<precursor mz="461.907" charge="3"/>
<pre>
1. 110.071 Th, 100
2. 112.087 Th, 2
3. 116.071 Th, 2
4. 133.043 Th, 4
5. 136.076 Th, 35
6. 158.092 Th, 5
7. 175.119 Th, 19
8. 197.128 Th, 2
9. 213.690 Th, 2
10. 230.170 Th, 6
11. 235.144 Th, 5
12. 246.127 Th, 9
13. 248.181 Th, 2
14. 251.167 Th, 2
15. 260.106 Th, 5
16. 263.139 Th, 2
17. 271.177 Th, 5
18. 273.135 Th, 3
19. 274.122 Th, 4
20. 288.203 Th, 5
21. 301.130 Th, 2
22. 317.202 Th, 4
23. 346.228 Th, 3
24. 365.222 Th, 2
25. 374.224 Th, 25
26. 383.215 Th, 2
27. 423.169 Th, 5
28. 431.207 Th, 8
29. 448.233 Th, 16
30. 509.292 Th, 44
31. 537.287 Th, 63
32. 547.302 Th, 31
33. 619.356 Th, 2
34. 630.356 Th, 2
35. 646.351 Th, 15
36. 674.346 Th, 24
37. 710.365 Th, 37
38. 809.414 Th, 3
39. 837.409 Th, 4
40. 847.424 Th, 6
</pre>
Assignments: 110.071 [immonium H]; 112.087 [immonium R-17]; 133.043 [immonium C(cam)]; 136.076 [immonium Y]; 158.092 [y1-17]; 175.119 [y1]; 230.170 [cleaved tag]; 235.144 [int YV-28]; 246.127 [int C(cam)L-28]; 260.106 [int VC(cam)]; 263.139 [int YV]; 271.177 [y2-17]; 273.135 [int YH-28]; 274.122 [int C(cam)L]; 288.203 [y2]; 301.130 [int YH]; 317.202 [b1]; 346.228 [a2]; 374.224 [b2]; 423.169 [int YVC(cam)]; 431.207 [y3-17]; 448.233 [y3]; 509.292 [a3]; 537.287 [b3]; 547.302 [y4]; 646.351 [a4]; 674.346 [b4]; 710.365 [y5]; 809.414 [a5]; 837.409 [b5]; 847.424 [y6]
Best hit: (tmt)-SGYHYVC(cam)LR (firm, 99%)
Chemical formula: C59[13C]4H95N16[15N]O16S
Calculated monoisotopic mass: 1382.6968 Da
Protein match: 1-phosphatidylinositol 4,5-bisphosphate phosphodiesterase beta-3 (PLCB3, Q01970)

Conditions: The analysed material came from Homo sapiens. Sample conditions: material: esophageal biopsy; multiplexed: Barrett's esophagus, paired adjacent normal and non-Barrett's control biopsies. Enzyme used for proteolysis: trypsin. Instrument: Q Exactive HF-X. Processing: isotope clusters collapsed and converted to charge 1; other peaks left as measured.